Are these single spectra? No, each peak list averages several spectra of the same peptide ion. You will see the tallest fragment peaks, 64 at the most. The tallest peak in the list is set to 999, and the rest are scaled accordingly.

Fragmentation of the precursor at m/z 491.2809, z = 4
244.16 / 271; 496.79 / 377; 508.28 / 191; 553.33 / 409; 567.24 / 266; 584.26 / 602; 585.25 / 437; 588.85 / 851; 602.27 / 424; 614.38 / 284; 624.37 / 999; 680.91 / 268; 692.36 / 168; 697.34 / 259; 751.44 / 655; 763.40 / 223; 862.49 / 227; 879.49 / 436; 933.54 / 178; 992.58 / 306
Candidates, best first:
* LN[Deamidated]NTGTLAALLQHELKPK, medium
* LNN[Deamidated]TGTLAALLQHELKPK, very low
Too few site-determining ions to place the modification firmly.
What each peak is (first sequence): 244.16 is y2, 496.79 is y8++, 508.28 is internal HELK, 553.33 is y9++, 584.26 is b6-H2O, 585.25 is b6-H2O isotope, 588.85 is y10++, 602.27 is b6, 614.38 is y5, 624.37 is y11++, 680.91 is y12++, 697.34 is b7-H2O, 751.44 is y6, 879.49 is y7, 992.58 is y8

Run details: Sampled organism(s): Zea mays. The data were collected using CID fragmentation.